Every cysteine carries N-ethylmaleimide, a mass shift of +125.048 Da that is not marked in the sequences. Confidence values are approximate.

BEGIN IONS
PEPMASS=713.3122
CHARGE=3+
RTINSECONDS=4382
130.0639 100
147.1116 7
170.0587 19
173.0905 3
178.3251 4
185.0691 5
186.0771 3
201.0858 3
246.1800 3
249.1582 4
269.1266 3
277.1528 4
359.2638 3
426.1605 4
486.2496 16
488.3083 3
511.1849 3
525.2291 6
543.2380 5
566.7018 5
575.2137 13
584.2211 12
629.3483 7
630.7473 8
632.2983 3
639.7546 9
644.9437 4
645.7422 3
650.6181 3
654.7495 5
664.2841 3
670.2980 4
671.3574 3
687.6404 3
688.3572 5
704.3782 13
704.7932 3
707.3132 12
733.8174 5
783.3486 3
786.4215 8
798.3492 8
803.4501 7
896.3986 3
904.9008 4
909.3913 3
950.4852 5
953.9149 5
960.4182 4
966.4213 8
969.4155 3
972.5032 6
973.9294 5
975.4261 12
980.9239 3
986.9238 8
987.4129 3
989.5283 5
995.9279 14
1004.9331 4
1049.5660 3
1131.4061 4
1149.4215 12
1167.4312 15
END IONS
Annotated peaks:
ion	m/z
y1+	147.1116
y2+	246.1800
y3+	359.2638
y4+	488.3083
y6+	704.3782
y7+	803.4501
y8+	989.5283
y14++	798.3492
y16++	904.9008
y17++	969.4155
y18++	1004.9331
y18+++	670.2980
b2+	201.0858
b5+	543.2380
b9+	896.3986
y7-NH3+	786.4215
y8-NH3+	972.5032
y17-H2O++	960.4182
y18-H2O++	995.9279
b4-H2O+	426.1605
b5-H2O+	525.2291
b11-H2O+	1131.4061
a2+	173.0905
parent-H2O+++	707.3132
Ranked matches:
1. EAENVGPAQAEWVSEELVK plus an iron(III) ion in place of three protons (+52.911 Da), site not determined, probability 90%

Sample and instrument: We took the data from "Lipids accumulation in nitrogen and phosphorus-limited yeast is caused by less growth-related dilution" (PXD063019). The study's record names Yarrowia lipolytica and Rhodotorula toruloides. Conditions of this sample: strain: IFO0880; material: cells; method: label-free data-dependent acquisition, Orbitrap Fusion Lumos. Digestion enzyme: trypsin. Precursor fragmentation: HCD.